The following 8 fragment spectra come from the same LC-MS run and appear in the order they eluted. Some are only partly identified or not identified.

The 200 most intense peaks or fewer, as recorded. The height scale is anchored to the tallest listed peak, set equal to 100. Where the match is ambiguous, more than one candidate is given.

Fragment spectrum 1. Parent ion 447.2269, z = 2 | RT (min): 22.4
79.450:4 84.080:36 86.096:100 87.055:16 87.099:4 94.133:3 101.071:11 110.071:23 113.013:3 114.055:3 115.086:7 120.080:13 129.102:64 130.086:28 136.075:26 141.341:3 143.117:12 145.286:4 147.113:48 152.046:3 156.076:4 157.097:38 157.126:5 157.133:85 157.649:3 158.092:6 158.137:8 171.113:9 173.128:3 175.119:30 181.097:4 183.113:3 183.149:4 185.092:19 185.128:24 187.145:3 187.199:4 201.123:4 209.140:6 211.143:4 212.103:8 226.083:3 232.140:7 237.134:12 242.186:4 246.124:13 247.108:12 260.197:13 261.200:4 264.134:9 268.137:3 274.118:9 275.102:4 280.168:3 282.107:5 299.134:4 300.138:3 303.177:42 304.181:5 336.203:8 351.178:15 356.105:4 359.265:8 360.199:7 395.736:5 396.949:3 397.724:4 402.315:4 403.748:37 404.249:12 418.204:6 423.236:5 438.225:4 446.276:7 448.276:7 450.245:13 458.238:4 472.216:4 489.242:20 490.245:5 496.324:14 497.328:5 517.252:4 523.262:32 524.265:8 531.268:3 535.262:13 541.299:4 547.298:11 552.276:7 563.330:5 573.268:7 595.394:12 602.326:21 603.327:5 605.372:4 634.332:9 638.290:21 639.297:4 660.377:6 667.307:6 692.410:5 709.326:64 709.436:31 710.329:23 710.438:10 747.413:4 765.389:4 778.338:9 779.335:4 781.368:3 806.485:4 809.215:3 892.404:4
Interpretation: AIADYQGR
Confidence: highly likely, 90%
Could also be: QYLADQR (less likely, 5%)
Modifications: none
Precursor neutral mass: 892.439 Da
Order not shown by the fragments: A1-I2
Explained peaks (top candidate): 175.119 -> y1 | 232.140 -> y2 | 360.199 -> y3 | 523.262 -> y4 | 638.290 -> y5 | 709.326 -> y6 | 185.128 -> b2 | 158.092 -> y1-NH3 | 157.133 -> a2 | 438.225 -> prec-H2O 2+ | 86.096 -> imm(L/I) | 101.071 -> imm(Q) | 136.075 -> imm(Y) | 87.099 -> imm(L/I) 13C | 158.137 -> a2 13C | 524.265 -> y4 13C | 639.297 -> y5 13C | 710.329 -> y6 13C
Probably co-isolated: SPNVHVLK [z=2] - 147.113 -> y1 | 185.092 -> b2 | 260.197 -> y2 | 299.134 -> b3 | 359.265 -> y3 | 496.324 -> y4 | 535.262 -> b5 | 595.394 -> y5 | 634.332 -> b6 | 709.436 -> y6 | 747.413 -> b7 | 806.485 -> y7

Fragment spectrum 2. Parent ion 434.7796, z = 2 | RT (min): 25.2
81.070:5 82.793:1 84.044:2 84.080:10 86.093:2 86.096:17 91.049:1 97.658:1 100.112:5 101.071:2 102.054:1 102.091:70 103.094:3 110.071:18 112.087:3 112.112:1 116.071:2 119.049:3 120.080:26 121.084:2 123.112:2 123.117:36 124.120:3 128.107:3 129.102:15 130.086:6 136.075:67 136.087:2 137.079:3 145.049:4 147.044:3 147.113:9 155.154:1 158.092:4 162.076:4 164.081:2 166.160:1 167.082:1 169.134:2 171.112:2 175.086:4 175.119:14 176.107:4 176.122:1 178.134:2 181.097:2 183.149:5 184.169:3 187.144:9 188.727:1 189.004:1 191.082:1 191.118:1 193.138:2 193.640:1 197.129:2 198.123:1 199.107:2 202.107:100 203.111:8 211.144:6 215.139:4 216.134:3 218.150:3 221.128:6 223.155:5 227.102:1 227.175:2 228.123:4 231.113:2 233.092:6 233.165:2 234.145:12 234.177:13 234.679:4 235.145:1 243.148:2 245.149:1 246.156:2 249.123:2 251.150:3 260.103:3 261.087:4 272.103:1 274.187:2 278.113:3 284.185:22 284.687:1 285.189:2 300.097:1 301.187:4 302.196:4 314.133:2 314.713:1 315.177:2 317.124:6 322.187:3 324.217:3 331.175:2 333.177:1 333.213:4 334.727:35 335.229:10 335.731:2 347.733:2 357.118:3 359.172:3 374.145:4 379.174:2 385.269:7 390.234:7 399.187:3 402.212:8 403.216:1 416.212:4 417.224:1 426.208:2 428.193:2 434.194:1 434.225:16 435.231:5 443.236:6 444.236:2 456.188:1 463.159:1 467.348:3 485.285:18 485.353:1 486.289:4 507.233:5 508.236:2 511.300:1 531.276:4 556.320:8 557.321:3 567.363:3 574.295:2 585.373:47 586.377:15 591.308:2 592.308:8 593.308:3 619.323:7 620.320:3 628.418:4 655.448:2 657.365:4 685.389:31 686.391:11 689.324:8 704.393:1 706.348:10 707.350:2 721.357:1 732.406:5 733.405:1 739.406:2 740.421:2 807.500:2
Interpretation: unknown
Precursor neutral mass: 867.545 Da

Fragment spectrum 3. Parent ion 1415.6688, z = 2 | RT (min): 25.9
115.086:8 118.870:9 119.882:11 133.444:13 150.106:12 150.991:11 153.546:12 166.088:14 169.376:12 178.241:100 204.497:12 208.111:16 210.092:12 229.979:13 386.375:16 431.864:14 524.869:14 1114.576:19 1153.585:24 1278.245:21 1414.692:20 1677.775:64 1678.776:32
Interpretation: no peptide assigned
Precursor neutral mass: 2829.323 Da

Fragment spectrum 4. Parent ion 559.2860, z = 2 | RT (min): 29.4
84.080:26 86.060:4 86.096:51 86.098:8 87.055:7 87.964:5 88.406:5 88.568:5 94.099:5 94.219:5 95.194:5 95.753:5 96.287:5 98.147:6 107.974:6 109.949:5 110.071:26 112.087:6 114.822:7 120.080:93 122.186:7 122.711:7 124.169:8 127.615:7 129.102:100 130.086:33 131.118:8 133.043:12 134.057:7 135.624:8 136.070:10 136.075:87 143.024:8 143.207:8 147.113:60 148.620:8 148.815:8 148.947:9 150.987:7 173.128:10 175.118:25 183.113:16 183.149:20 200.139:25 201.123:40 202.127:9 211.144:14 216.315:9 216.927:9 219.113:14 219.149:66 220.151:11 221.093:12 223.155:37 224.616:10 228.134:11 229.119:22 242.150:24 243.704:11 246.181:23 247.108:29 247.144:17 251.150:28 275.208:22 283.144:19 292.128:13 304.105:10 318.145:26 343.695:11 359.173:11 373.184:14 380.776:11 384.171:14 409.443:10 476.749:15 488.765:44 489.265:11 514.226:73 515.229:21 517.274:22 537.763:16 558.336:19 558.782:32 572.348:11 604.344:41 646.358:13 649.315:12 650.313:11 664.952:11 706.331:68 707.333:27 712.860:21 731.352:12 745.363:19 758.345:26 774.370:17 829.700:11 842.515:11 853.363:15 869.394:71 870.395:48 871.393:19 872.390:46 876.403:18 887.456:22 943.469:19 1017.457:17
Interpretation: no reliable match
Precursor neutral mass: 1116.557 Da

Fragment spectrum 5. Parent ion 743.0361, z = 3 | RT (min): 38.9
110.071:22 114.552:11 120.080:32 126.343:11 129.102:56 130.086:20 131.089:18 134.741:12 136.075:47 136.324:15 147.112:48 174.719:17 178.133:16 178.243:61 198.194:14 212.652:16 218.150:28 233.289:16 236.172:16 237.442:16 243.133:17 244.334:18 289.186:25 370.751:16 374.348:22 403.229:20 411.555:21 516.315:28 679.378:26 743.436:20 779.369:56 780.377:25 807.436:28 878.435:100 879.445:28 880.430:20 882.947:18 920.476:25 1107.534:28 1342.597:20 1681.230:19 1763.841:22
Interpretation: unknown
Precursor neutral mass: 2226.086 Da

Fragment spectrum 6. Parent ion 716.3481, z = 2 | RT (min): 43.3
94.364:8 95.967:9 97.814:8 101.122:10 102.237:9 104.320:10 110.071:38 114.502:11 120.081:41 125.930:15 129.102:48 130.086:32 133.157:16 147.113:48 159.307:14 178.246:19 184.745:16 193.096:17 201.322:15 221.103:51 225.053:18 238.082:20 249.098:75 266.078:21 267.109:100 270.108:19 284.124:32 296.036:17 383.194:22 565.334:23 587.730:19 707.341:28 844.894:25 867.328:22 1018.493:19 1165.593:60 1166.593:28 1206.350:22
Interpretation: not identified
Precursor neutral mass: 1430.682 Da

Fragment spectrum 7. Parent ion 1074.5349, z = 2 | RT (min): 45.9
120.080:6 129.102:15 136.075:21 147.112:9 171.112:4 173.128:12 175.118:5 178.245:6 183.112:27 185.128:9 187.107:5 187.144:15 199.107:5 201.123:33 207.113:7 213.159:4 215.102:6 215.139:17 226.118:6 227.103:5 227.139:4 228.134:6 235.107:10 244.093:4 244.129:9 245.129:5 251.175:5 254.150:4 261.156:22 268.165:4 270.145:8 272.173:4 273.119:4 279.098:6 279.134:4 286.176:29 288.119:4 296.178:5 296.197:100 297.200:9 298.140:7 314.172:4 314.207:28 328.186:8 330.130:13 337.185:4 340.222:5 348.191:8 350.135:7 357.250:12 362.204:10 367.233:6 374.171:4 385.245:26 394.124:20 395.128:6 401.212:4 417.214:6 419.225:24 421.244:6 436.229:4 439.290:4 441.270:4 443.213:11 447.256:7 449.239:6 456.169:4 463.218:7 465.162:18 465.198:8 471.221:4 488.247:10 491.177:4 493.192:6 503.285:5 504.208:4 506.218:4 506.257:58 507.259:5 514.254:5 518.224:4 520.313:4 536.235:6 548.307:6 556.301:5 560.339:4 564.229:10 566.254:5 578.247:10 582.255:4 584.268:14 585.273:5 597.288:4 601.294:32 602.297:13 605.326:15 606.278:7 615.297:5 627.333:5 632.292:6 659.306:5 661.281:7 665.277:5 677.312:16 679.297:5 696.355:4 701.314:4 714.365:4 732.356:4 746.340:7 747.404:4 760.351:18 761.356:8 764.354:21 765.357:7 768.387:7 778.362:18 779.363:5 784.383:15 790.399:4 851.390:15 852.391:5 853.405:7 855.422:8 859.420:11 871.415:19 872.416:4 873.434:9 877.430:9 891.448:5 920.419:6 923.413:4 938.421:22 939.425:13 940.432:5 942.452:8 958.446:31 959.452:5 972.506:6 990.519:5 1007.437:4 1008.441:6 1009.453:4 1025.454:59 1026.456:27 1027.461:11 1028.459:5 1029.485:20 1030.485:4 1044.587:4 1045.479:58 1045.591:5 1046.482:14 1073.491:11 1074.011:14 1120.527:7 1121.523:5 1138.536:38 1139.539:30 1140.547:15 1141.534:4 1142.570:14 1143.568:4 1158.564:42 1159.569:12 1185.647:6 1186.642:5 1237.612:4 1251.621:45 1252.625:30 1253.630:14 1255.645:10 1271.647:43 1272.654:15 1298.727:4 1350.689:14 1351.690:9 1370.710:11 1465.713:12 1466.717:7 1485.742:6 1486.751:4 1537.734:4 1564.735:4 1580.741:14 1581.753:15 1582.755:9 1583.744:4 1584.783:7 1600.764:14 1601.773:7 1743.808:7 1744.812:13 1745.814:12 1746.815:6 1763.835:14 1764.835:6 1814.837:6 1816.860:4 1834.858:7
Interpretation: none found
Precursor neutral mass: 2147.055 Da

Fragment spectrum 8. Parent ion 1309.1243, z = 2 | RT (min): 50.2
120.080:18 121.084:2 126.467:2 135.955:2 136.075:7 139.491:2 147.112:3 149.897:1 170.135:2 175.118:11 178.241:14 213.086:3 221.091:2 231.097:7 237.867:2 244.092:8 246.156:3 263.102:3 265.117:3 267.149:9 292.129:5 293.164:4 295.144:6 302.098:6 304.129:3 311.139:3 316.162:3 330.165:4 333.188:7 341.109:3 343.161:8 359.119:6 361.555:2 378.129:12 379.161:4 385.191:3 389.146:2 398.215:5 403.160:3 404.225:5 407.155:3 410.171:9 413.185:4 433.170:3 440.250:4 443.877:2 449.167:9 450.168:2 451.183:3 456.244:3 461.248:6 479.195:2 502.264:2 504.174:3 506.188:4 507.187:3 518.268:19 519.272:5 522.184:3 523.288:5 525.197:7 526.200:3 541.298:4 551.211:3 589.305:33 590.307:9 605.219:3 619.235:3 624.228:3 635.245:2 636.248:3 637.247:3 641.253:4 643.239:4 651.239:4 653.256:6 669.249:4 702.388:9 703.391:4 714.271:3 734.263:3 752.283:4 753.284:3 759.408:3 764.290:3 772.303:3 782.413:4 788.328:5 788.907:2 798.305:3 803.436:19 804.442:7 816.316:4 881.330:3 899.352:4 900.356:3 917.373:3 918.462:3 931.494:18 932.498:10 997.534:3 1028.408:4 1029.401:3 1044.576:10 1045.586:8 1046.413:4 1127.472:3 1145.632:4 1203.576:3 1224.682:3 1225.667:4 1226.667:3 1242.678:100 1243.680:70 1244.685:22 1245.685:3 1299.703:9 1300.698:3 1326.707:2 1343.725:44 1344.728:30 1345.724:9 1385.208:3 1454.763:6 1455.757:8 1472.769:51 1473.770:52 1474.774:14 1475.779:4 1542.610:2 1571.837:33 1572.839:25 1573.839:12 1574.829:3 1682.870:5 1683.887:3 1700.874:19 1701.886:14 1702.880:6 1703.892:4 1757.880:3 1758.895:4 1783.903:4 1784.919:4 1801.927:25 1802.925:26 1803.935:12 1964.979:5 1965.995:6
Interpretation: unknown
Precursor neutral mass: 2616.234 Da

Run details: Origin (species): Prevotella intermedia ATCC 25611 = DSM 20706. Cleavage enzyme: trypsin. Instrument of acquisition: Orbitrap Fusion Lumos.